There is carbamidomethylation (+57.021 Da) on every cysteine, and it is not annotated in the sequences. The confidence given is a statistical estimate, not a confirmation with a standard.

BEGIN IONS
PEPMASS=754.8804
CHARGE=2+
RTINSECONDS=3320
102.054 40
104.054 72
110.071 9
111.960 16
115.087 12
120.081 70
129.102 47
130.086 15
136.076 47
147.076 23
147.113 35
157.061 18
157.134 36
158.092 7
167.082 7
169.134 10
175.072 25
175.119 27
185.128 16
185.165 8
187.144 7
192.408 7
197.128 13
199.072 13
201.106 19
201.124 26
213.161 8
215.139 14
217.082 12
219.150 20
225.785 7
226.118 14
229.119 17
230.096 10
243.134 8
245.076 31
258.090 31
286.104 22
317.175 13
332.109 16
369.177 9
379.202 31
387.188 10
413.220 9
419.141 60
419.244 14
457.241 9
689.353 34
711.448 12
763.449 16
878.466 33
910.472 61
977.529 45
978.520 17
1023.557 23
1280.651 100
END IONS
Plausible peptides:
* SSEDIVDGLTITMK: 99%
Chemical formula: C63H109N15O25S; Monoisotopic mass: 1507.7440 Da; Precursor mass error: +1.5 ppm; Bond coverage: 7 of 13; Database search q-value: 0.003; Residues whose order the peaks leave open: E3-D4, G8-I11, T12-M13
Fragment ions: immonium E = 102.05, immonium M = 104.05, y1-H2O = 129.10, y1-NH3 = 130.09, a2 = 147.08, y1 = 147.11, b2-H2O = 157.06, b2 = 175.07, b3-H2O = 286.10, internal SED = 332.11, y3 = 379.20, internal DGLT = 387.19, b4 = 419.14, y7 = 763.45, y8 = 878.47, y9 = 977.53

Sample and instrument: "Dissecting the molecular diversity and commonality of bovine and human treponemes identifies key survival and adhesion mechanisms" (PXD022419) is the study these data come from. Sample conditions: organism: Treponema pedis; material: cell pellet. Digestion of the proteins employed trypsin. The experiment used Q Exactive as its mass spectrometer.